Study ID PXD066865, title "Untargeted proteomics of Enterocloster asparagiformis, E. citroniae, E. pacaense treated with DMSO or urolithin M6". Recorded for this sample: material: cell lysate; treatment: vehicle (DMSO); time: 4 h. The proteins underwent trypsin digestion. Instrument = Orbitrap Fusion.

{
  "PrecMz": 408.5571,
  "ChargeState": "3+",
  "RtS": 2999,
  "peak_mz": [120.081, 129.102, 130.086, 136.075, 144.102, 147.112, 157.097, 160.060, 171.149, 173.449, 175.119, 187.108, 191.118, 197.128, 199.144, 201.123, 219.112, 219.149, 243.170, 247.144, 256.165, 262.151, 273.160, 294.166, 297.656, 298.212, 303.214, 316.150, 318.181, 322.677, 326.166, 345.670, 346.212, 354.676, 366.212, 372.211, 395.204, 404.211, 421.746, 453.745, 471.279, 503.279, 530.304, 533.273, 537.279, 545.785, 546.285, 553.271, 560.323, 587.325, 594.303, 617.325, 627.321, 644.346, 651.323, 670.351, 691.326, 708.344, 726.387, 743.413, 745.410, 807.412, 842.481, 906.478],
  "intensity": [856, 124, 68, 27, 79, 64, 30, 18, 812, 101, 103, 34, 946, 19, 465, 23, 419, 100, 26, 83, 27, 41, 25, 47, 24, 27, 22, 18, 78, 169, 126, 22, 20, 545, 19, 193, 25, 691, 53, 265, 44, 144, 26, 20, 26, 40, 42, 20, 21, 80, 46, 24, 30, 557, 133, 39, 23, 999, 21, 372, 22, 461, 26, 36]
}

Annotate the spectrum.
y1: 175.12
y2: 303.21
y4: 537.28
y5: 594.30
y5^2+: 297.66
y6: 651.32
y6^2+: 326.17
y7: 708.34
y7^2+: 354.68
y8: 807.41
y8^2+: 404.21
y9: 906.48
y9^2+: 453.75
y10^2+: 503.28
b2: 219.11
b3: 318.18
y5-CH4SO: 530.30
y6-CH4SO: 587.33
y6-CH4SO^2+: 294.17
y7-CH4SO: 644.35
y7-CH4SO^2+: 322.68
y7-H2O^2+: 345.67
y8-CH4SO: 743.41
y8-CH4SO^2+: 372.21
y8-H2O^2+: 395.20
y9-CH4SO: 842.48
y9-CH4SO^2+: 421.75
y10-CH4SO^2+: 471.28
a2: 191.12
int VG-CO: 129.10
int VG: 157.10
int VV-CO: 171.15
int VV: 199.14
int FV-CO: 219.15
int FV: 247.14
int VVG: 256.17
int VVV: 298.21
int FVV: 346.21
imm(F): 120.08

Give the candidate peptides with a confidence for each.
AFVVVGGGSM[Oxidation]KR
How sure: confident, 99%

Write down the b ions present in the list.
b2 and b3.

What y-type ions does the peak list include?
y1, y2, y4, y5, y6, y7, y8, y9 and y10.

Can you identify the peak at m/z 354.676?
Assignment for m/z 354.676: y7^2+, i.e. the last 7 residues (GGGSMKR), charge 2+.